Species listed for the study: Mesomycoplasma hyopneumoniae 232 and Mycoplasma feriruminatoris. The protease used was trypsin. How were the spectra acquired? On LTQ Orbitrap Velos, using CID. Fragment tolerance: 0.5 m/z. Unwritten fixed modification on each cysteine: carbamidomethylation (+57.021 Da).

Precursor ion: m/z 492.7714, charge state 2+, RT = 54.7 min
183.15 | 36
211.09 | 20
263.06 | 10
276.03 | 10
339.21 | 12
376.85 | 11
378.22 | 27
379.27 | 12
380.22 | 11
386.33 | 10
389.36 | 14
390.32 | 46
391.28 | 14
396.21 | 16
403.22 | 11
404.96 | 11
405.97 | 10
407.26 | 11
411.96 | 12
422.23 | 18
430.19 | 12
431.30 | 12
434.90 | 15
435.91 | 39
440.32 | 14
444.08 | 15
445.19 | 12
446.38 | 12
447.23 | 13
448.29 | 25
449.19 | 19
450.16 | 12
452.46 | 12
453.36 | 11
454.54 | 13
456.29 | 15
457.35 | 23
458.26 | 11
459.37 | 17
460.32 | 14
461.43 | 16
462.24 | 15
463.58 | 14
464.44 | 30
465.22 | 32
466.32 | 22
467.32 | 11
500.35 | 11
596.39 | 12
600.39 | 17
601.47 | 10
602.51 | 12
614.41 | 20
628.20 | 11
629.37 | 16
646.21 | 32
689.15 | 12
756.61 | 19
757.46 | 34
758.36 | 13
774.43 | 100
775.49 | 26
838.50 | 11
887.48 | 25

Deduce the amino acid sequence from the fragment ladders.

Given a precursor m/z of 492.7714 and a charge of 2+, the neutral mass equals 983.528 Da.

In the y series, reading runs from the C-terminus and begins at water plus a proton (19.018):
y2 276.03: +257.01 = a mass that would fit A + W, or C(+57.02) + P, or E + K/Q, or R + T
y3 389.36: +113.33 = L/I
y5 646.21: +256.85 = a mass that would fit A + W, or C(+57.02) + P, or E + K/Q, or R + T
y6 774.43: +128.22 = K/Q
y7 887.48: +113.05 = L/I
Delta mass, final y ion to intact peptide (MH+): 97.06 = P

Reading the b ions from the N-terminus, with a proton (1.007) as the start:
b2 211.09: +210.08 = a mass that would fit L/I + P
b3 339.21: +128.12 = K/Q
b5 596.39: +257.18 = a mass that would fit A + W, or C(+57.02) + P, or E + K/Q, or R + T
b7 838.50: +242.11 = a mass that would fit E + L/I, or K/Q + N
Gap from the last b ion to MH+ - H2O: 128.02 = K/Q

Across the two ladders, b 838.50 to the complement of y 276.03: 128.99 = E

So far the sequence reads PL(K/Q)<gap 257.18>LE(K/Q), with masses in place of the unread parts. L stands for leucine or isoleucine, which have the same mass.

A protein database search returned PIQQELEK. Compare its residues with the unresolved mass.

257.18 = QE (calculated 257.101)
Total: 983.529 Da calculated, 983.528 Da from the precursor.

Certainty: 0.99
Annotation: 183.15 [a2+] | 211.09 [b2+] | 276.03 [y2+] | 339.21 [b3+] | 389.36 [y3+] | 596.39 [b5+] | 646.21 [y5+] | 774.43 [y6+] | 775.49 [y6+ 13C] | 838.50 [b7+] | 887.48 [y7+]